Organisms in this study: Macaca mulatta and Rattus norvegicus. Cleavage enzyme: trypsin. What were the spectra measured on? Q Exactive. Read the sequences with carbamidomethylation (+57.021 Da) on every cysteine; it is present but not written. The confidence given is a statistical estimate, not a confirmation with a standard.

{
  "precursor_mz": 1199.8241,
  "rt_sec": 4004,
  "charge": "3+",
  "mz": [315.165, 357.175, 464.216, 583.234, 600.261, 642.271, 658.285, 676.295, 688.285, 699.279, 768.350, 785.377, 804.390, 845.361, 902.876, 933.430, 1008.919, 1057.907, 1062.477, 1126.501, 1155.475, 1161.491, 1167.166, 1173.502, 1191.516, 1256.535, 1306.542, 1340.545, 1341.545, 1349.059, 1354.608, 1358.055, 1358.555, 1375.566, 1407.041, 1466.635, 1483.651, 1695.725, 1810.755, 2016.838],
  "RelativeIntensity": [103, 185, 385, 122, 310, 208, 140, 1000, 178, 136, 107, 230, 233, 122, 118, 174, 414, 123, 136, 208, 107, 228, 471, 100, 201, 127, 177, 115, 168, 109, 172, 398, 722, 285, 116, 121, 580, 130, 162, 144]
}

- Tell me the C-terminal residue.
  It is lysine (K).

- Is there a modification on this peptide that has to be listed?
  Yes. Reportable: phosphorylation on S20.

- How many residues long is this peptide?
  Residues: 31.

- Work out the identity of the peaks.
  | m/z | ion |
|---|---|
| 676.30 | y6 |
| 1358.56 | y24-98^2+ isotope |
| 1483.65 | b13 |
| 1167.17 | precursor-98^3+ |
| 1008.92 | y18-98^2+ |
| 1358.06 | y24-98^2+ |
| 464.22 | y4 |
| 600.26 | b5 |
| 1375.57 | y12-98 |
| 804.39 | y7 |
| 785.38 | b7 |
| 642.27 | int. PDDEGK |
| 1126.50 | b10 |
| 1191.52 | y10 |
| 357.18 | b3 |
| 688.29 | y12-98^2+ |
| 1306.54 | y11 |
| 933.43 | y8 |
| 1354.61 | b12 |
| 1810.76 | b16 |
| 2016.84 | y18-98 |
| 658.29 | y6-18 |
| 1062.48 | y9 |
| 699.28 | int. PEDEVE |
| 1695.73 | b15 |
| 1057.91 | y18^2+ |
| 845.36 | y15-98^2+ |
| 583.23 | b5-17 |
| 1466.64 | b13-17 |
| 902.88 | y16-98^2+ |
| 1407.04 | y24^2+ |
| 768.35 | b7-17 |
| 315.17 | y3-18 |
| 1173.50 | y10-18 |

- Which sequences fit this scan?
  NLENEGKPEDEVEPDDEGKS[Phospho]DEEEKPDMEGK
How sure: 0.99

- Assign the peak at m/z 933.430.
  What appears at m/z 933.430 is y8, namely the last 8 residues (EKPDMEGK), charge 1+.

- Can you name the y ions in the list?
  y4, y6, y7, y8, y9, y10, y11, y18 and y24.

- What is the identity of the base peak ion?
  Ion y6 is the peak at m/z 676.295: the last 6 residues (PDMEGK), charge 1+.